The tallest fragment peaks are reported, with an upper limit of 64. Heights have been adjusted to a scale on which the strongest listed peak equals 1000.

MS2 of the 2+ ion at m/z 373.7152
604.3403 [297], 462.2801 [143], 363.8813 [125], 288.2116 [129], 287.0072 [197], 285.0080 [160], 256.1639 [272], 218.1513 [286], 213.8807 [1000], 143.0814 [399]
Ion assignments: 218.15 y2+ +AK | 462.28 y4+ +LM | 604.34 y6+ +AA | 143.08 b2+ +AA | 256.16 int AAL
Match: AAAALMAK (90%)
Modified residues: none | Matched intensity: 46% | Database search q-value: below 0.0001 | Residues the ladder does not order: L5-M6, A7-K8

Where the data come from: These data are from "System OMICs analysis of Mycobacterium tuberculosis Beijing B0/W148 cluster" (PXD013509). The sample originates from Mycobacterium tuberculosis. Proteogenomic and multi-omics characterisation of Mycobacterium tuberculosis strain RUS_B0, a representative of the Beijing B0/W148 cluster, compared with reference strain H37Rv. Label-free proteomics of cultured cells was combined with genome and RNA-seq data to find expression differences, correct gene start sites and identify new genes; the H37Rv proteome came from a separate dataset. Recorded for this sample: material: cells; medium: Middlebrook 7H9 with OADC; extract: whole-cell lysate, in-gel trypsin digest. Cleavage enzyme: trypsin. Spectra from Q Exactive.